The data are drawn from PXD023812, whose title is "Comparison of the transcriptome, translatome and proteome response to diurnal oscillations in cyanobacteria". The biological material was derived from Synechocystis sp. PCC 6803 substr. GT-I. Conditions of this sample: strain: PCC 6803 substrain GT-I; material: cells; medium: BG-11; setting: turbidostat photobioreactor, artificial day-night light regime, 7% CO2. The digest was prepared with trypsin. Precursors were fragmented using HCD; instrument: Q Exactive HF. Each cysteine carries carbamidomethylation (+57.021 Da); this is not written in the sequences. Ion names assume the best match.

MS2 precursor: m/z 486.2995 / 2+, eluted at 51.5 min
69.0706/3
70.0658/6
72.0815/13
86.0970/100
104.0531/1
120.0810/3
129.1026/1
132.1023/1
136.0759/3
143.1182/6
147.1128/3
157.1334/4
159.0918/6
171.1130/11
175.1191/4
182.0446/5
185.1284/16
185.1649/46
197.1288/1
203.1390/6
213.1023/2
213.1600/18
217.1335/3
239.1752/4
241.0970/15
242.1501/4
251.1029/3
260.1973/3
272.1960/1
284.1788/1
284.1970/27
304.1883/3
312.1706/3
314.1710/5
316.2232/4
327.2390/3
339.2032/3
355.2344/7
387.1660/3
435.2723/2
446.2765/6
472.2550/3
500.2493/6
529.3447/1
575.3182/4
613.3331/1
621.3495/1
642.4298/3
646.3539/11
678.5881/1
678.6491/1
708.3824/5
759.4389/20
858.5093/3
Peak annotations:
147.1128,y1
260.1973,y2
446.2765,y3
575.3182,y4
646.3539,y5
759.4389,y6
858.5093,y7
213.1600,b2
129.1026,y1-H2O
185.1649,a2
157.1334,int IA-CO
185.1284,int IA
284.1970,int VIA
314.1710,int IAE
387.1660,int AEW
500.2493,int IAEW
72.0815,immonium V
86.0970,immonium L/I
159.0918,immonium W
Best match: IVIAEWLK
Match probability: 99%
Could also be: none in contention
PTMs: none
Formula: C48H78N10O11
Theoretical neutral mass: 970.5852 Da
Intensity explained: 70%
Bonds covered: 7 of 7
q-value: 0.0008
From protein: Sll5048 protein (sll5048, Q6ZET2)
Residues: 144-151
Taxon: Synechocystis sp.
Precursor neutral mass: 970.584 Da
Residues the ladder does not order: none